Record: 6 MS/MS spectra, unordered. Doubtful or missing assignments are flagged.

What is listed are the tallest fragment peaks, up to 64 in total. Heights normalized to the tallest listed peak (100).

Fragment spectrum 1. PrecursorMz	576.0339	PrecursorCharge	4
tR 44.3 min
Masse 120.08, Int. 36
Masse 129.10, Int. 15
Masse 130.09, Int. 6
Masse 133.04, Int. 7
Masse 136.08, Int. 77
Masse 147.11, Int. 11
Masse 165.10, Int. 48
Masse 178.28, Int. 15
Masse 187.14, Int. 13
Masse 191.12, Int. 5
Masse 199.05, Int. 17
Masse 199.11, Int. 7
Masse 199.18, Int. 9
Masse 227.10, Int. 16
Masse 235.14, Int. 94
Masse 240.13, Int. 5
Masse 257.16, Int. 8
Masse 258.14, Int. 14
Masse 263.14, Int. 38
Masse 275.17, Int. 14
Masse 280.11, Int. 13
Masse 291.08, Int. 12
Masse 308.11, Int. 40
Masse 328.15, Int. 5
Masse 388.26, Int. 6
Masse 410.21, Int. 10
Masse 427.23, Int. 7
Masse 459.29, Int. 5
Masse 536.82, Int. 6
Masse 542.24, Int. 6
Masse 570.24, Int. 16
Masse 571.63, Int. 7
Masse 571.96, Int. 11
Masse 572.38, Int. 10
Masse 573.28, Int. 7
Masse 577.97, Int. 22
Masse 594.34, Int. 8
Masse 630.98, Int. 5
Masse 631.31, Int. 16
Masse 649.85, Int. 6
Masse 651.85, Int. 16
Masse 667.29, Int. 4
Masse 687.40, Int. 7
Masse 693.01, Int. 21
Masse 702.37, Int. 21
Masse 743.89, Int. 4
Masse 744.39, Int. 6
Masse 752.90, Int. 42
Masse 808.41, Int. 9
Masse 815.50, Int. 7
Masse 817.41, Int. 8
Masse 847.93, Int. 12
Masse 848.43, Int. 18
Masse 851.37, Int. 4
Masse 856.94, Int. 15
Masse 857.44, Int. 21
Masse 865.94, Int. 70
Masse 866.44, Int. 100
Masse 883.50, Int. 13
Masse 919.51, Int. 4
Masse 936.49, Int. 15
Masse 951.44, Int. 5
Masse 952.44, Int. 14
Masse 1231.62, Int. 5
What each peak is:
- y_15++ 13C, 866.44
- a_2, 235.14
- imm. Y, 136.08
- y_15++, 865.94
- y_13++, 752.90
- internal FC(+57.02), 308.11
- b_2, 263.14
- imm. F, 120.08
- y_15-NH3++, 857.44
- y_12++, 702.37
- y_16+++ 13C, 631.31
- b_4, 570.24
- internal PE, 227.10
- y_11++, 651.85
- y_15-H2O++, 856.94
- y_1-H2O, 129.10
- y_2, 275.17
- y_2-NH3, 258.14
- internal FC(+57.02)-CO, 280.11
- y_1, 147.11
- b_3, 410.21
- y_5, 572.38
- y_14-H2O++, 808.41
- y_10++, 594.34
- y_2-H2O, 257.16
- y_14++, 817.41
- y_7, 815.50
- internal PE-CO, 199.11
- imm. C(cam), 133.04
- y_6, 687.40
- y_13-H2O++ 13C, 744.39
- y_3, 388.26
- a_4, 542.24
- y_9++, 536.82
- y_1-NH3, 130.09
- y_4, 459.29
- internal PET, 328.15
- y_16+++, 630.98
- b_5, 667.29
- y_13-H2O++, 743.89
Peptide: YVFC(+57.02)PETTDDEKKDLAIQK picked at isotope +1 (0.99)
Mods: carbamidomethylation on C4; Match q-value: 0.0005; Organism: Homo sapiens; Stretches of unproven order: Y1-V2, E11-K12

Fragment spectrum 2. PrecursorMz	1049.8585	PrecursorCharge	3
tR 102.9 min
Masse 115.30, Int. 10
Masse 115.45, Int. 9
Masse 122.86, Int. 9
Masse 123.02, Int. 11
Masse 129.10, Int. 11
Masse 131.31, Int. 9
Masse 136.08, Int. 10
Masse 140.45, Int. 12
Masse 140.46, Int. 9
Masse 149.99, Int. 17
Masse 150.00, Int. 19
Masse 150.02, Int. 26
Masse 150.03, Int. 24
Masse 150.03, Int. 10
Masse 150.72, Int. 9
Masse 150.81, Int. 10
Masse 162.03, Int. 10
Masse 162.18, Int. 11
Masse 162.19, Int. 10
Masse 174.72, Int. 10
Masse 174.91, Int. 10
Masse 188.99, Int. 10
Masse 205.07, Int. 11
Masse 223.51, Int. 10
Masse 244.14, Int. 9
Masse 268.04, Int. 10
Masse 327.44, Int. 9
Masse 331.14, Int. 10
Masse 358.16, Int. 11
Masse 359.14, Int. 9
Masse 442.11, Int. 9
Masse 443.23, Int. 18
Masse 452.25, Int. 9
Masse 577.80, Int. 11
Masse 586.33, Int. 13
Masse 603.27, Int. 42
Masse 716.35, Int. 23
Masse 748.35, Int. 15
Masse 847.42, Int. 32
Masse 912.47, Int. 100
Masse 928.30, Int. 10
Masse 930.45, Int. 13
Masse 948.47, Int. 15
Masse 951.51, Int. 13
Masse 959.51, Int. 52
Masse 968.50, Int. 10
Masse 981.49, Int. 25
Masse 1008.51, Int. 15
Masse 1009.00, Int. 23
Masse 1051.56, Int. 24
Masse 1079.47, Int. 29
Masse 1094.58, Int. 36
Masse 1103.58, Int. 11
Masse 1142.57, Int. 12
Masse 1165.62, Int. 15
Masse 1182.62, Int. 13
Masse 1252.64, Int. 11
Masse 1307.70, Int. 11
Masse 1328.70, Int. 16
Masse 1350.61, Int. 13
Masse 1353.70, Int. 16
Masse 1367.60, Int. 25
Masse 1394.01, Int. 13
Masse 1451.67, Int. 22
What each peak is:
- y_8, 912.47
- y_19-H3PO4++, 959.51
- y_5, 603.27
- y_10-H3PO4, 1094.58
- b_7, 847.42
- y_9, 1079.47
- y_9-H3PO4, 981.49
- y_21-H3PO4++, 1051.56
- y_6, 716.35
- y_13, 1451.67
- y_4, 443.23
- y_13-H3PO4, 1353.70
- b_8, 948.47
- b_6, 748.35
- y_19++, 1008.51
- y_11-H3PO4, 1165.62
- b_8-H2O, 930.45
- y_12, 1350.61
- internal LDE, 358.16
- y_12-H3PO4, 1252.64
- internal IC(+57.02)G, 331.14
- imm. Y, 136.08
- internal PPGTV, 452.25
Peptide: LLDEYNVTPSPPGTVLTSALS(+79.97)PVIC(+57.02)GPNR (0.90)
Mods: phosphorylation on S21 and carbamidomethylation on C25; Precursor error: +5.6 ppm; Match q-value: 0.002; Organism: Homo sapiens; Stretches of unproven order: L1-N6, P9-S10, P11-L16, S18-L20, P22-V23, G26-R29

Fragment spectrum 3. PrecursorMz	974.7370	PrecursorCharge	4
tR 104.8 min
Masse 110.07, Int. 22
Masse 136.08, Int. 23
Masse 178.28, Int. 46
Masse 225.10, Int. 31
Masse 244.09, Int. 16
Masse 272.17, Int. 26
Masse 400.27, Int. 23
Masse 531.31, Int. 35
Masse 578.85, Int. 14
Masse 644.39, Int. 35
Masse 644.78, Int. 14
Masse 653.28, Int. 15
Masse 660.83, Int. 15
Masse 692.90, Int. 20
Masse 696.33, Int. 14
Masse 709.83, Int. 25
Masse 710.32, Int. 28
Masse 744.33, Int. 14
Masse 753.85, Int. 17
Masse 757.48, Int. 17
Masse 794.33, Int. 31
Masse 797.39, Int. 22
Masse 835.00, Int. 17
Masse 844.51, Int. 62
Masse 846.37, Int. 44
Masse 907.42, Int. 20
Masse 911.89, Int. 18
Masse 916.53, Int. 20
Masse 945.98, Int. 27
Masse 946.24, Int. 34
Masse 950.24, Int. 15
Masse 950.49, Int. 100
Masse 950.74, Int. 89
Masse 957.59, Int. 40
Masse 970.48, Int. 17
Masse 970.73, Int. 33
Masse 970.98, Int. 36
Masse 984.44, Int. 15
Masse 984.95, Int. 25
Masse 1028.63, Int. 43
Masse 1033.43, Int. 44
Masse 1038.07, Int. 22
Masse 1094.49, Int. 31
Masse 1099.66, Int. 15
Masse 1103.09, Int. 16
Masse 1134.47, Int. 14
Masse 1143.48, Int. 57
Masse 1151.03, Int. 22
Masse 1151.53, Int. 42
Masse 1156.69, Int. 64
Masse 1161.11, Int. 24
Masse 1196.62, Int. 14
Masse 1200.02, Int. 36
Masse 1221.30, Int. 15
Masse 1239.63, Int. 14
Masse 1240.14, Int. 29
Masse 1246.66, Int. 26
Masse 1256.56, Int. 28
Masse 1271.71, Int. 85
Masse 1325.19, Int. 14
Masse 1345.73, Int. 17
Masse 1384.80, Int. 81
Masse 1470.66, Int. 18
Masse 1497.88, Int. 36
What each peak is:
- y_12, 1271.71
- y_13, 1384.80
- y_11, 1156.69
- y_7, 844.51
- b_21++, 1143.48
- b_19++, 1033.43
- b_16++, 846.37
- y_9, 1028.63
- b_22-H3PO4++ 13C, 1151.53
- y_8, 957.59
- b_22++, 1200.02
- y_14, 1497.88
- prec-NH3++++ 13C2, 970.98
- y_5, 644.39
- y_4, 531.31
- prec-NH3++++ 13C, 970.73
- b_21-H3PO4++, 1094.49
- b_2, 225.10
- y_23++ 13C, 1240.14
- b_23++, 1256.56
- b_13++ 13C, 710.32
- y_2, 272.17
- b_13++, 709.83
- b_19-H3PO4++ 13C, 984.95
- y_3, 400.27
- imm. Y, 136.08
- imm. H, 110.07
- b_16-H3PO4++, 797.39
- b_22-H3PO4++, 1151.03
- y_13++, 692.90
- b_17++, 911.89
- prec-NH3++++, 970.48
- y_6, 757.48
- y_20++, 1103.09
- internal QD, 244.09
- b_12++, 653.28
- b_19-H3PO4++, 984.44
- b_13-H3PO4++, 660.83
- y_10, 1099.66
- prec-H3PO4++++, 950.24
- y_23++, 1239.63
- y_11++, 578.85
- b_21-H2O++, 1134.47
- b_14-H2O++, 744.33
Peptide: HSGS(+79.97)LTRDNLSGLSADMQDYGLIIDGAALSLIMKPR (0.50); HSGSLTRDNLS(+79.97)GLSADMQDYGLIIDGAALSLIMKPR (0.20); HSGSLT(+79.97)RDNLSGLSADMQDYGLIIDGAALSLIMKPR (0.10); HS(+79.97)GSLTRDNLSGLSADMQDYGLIIDGAALSLIMKPR (0.10)
Organism: Homo sapiens

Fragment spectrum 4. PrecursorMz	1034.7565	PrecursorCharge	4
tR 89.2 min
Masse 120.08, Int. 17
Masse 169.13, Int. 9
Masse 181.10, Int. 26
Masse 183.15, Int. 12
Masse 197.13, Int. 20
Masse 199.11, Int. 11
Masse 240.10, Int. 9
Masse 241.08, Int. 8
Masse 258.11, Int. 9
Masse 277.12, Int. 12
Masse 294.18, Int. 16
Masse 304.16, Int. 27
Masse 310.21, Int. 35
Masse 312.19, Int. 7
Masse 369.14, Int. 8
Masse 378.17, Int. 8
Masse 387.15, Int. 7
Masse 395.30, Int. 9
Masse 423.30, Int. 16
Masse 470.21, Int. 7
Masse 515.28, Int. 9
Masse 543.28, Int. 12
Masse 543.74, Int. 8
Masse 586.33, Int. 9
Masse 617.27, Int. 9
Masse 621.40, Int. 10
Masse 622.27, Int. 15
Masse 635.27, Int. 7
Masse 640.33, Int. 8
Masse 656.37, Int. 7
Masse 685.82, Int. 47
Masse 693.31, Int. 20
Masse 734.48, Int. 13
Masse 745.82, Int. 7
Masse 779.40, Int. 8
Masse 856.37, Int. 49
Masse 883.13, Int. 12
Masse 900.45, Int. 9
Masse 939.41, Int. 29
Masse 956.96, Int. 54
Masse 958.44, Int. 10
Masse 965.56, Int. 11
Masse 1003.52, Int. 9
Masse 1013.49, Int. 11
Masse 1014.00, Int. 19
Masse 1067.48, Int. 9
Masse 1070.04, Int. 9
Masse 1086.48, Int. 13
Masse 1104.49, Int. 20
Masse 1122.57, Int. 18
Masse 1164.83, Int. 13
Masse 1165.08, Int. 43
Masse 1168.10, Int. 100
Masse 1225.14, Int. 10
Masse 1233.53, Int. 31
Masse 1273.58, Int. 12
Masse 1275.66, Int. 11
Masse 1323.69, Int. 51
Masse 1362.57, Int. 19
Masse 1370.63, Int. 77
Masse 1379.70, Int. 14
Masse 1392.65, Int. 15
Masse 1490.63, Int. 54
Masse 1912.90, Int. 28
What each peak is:
- y_21++, 1168.10
- y_11, 1370.63
- y_17++, 956.96
- b_12, 1490.63
- y_24++, 1323.69
- b_7, 856.37
- y_11++, 685.82
- internal LPV, 310.21
- b_10, 1233.53
- b_8-H2O, 939.41
- y_17, 1912.90
- y_2, 304.16
- internal PT-H2O, 181.10
- b_6, 693.31
- b_9, 1104.49
- internal PV, 197.13
- y_18++ 13C, 1014.00
- b_11, 1362.57
- imm. F, 120.08
- internal PTL-H2O, 294.18
- internal LPVL, 423.30
- b_12-H3PO4, 1392.65
- b_5, 622.27
- b_9-H2O, 1086.48
- y_10, 1273.58
- internal PTSSGL, 543.28
- internal FE, 277.12
- y_18++, 1013.49
- internal PT, 199.11
- internal PTLPVL, 621.40
- internal EQ, 258.11
- internal EQ-H2O, 240.10
- y_19++, 1070.04
- internal PV-CO, 169.13
- b_10++, 617.27
- internal EEQ-H2O, 369.14
- b_9-H2O++, 543.74
- internal TFE, 378.17
- b_8-H2O++, 470.21
- internal EEQ, 387.15
- b_12++, 745.82
- internal PTL, 312.19
Peptide: RGS(+79.97)LQAYTFEEQPTLPVLLPTSSGLPPGWEEKQDER (0.75); RGSLQAY(+79.97)TFEEQPTLPVLLPTSSGLPPGWEEKQDER (0.10)
Organism: Homo sapiens

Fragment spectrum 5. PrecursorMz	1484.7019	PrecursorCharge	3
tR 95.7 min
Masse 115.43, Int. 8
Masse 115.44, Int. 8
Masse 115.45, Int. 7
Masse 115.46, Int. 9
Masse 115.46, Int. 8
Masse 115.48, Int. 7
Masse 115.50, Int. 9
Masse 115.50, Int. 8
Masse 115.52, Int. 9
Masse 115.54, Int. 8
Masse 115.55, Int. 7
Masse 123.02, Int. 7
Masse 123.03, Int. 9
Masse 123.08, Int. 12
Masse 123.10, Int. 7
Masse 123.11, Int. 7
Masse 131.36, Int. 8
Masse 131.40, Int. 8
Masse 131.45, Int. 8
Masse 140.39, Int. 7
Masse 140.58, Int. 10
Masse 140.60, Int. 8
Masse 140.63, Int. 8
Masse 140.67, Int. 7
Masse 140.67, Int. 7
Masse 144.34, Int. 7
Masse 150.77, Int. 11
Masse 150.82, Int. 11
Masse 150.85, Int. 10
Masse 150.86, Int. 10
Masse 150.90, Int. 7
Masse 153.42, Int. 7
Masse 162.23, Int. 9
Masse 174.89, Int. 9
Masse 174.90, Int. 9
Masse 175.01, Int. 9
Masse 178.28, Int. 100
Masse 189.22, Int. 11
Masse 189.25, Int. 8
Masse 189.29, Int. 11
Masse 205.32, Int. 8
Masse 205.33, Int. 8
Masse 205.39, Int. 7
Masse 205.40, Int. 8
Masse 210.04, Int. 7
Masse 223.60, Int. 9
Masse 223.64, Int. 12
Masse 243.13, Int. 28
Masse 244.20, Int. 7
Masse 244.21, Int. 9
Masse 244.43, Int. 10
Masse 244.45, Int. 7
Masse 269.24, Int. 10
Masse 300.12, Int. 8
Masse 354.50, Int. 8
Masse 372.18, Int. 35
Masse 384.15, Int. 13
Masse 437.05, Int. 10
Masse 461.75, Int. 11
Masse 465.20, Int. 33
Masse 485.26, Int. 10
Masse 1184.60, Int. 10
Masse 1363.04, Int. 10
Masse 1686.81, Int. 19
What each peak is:
- b_3, 372.18
- y_4, 465.20
- b_2, 243.13
- b_30++, 1686.81
- b_4, 485.26
Peptide: IEEIMPNGDPLLAGQNTVDEVYVSRPSHFYTDGPLMPSDF picked at isotope +1 (0.60)

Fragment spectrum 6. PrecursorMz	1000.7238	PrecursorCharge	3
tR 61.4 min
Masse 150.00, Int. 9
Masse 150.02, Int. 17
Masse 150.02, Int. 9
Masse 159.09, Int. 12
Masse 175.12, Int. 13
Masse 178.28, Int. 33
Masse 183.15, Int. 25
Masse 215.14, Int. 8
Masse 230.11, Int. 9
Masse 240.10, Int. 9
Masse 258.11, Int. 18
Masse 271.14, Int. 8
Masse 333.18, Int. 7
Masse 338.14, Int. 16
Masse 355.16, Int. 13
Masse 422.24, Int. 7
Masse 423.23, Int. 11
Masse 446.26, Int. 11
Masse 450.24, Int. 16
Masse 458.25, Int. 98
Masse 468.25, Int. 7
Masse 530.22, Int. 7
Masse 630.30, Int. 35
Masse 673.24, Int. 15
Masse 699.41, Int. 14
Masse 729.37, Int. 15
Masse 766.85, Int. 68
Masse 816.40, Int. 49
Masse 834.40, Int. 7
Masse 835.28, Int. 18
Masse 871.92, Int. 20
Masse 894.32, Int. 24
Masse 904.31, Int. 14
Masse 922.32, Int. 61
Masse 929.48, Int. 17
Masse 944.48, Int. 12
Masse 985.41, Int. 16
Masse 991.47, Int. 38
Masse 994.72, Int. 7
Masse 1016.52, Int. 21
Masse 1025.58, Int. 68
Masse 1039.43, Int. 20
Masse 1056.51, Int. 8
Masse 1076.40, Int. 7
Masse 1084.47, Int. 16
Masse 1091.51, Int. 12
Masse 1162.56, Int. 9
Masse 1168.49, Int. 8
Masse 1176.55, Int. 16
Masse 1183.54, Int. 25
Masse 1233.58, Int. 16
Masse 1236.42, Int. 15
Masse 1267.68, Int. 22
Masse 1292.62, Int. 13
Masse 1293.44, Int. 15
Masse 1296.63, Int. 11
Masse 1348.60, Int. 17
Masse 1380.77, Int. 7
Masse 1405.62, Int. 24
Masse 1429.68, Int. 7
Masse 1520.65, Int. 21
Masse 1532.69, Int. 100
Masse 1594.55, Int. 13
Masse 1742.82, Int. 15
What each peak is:
- y_3, 458.25
- b_7, 922.32
- y_7, 816.40
- y_5, 630.30
- y_13, 1405.62
- a_7, 894.32
- y_14, 1520.65
- y_9, 1016.52
- y_19++, 1039.43
- b_6, 835.28
- y_8, 929.48
- y_12, 1348.60
- y_10, 1176.55
- internal PGC(+57.02)GWD, 673.24
- y_6, 729.37
- b_11, 1293.44
- b_10, 1236.42
- b_7-H2O, 904.31
- y_1, 175.12
- b_13, 1594.55
- imm. W, 159.09
- b_9, 1076.40
- prec-NH3+++, 994.72
Peptide: C(+57.02)DREC(+57.02)NSPGC(+57.02)GWDGGDC(+57.02)SLSVGDPWR picked at isotope +1 (0.99)
Mods: carbamidomethylation on C1, carbamidomethylation on C5, carbamidomethylation on C10 and carbamidomethylation on C17; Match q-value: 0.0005; Organism: Homo sapiens; Stretches of unproven order: C1-N6, P8-G9, G15-D16, G22-D23, P24-W25

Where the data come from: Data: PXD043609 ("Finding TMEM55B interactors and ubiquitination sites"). This one is from Homo sapiens. The study asks how the lysosomal protein TMEM55B coordinates cellular responses to oxidative stress. GFP-tagged TMEM55B (wild type or the PPXY-motif mutant P66A) was immunoprecipitated from U2OS cells treated with or without sodium arsenite, and the interactors and ubiquitination sites of TMEM55B were identified by mass spectrometry. Recorded for this sample: strain: U2OS; material: cells; genotype: overexpression of TMEM55B-GFP; extract: GFP immunoprecipitation, gel bands. The peptides come from proteins digested with trypsin. Spectra were recorded on Orbitrap Fusion Lumos using HCD fragmentation.